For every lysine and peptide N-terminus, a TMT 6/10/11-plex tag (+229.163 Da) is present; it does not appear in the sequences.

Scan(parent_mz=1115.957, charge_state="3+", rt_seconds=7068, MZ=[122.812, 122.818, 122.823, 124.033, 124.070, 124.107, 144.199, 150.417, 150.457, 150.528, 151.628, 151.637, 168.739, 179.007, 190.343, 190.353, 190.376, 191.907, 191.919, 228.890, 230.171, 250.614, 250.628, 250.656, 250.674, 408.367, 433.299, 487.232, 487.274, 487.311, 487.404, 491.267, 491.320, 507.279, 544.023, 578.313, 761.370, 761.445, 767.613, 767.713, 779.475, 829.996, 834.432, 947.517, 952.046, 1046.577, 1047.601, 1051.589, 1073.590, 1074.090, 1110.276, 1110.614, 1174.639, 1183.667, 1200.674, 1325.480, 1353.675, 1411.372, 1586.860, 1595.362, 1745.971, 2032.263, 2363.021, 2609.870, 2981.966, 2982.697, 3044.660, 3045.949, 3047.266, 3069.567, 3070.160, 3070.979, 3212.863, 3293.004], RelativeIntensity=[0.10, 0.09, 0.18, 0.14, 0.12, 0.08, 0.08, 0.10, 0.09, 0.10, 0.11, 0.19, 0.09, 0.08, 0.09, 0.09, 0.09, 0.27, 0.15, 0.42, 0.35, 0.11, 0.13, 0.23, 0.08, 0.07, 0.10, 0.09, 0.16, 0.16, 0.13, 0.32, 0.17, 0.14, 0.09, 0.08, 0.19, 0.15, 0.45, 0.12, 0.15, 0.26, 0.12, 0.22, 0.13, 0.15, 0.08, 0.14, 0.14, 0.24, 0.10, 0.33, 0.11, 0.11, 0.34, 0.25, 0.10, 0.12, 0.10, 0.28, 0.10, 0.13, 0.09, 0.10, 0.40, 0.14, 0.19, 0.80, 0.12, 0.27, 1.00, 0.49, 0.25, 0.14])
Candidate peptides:
- NYAQQLVQAAQAGDTKPIEVNNTGK	90%
Calculated monoisotopic mass: 3344.8297 Da; Intensity explained: 21%; Protein match: FMN-binding domain-containing protein (BWR10_11045, A0A0E3CLJ0); Protein's organism: Lacticaseibacillus rhamnosus; Neutral mass: 3344.849 Da; Order not fixed by the main ion series: N1-Y2, A9-D14, P17-T23, G24-K25
Fragment ions: 230.171 = tag ion | 1200.674 = y9 | 1110.614 = p-17^3 M+1 | 829.996 = y11^2 | 1074.090 = b16^2 M+1 | 947.517 = b6 | 779.475 = y10^2 | 1046.577 = b7 | 507.279 = b2 | 1073.590 = b16^2 | 834.432 = b5 | 1183.667 = y9-17 | 1174.639 = b8 | 433.299 = y2 | 1110.276 = p-17^3 | 578.313 = b3

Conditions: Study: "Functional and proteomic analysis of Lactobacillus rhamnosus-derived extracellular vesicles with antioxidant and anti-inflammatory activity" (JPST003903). The sample derives from Lacticaseibacillus rhamnosus. Conditions of this sample: strain: BS-Pro-8 (KCTC 15876BP); material: bacterial vesicles (extracellular vesicles and cell-derived vesicles, pooled); method: TMT 6-plex, nano-LC C18, Orbitrap Exploris 480; tmt channels: extracellular vesicles and cell-derived vesicles. Cleaved with trypsin. Fragmentation = HCD.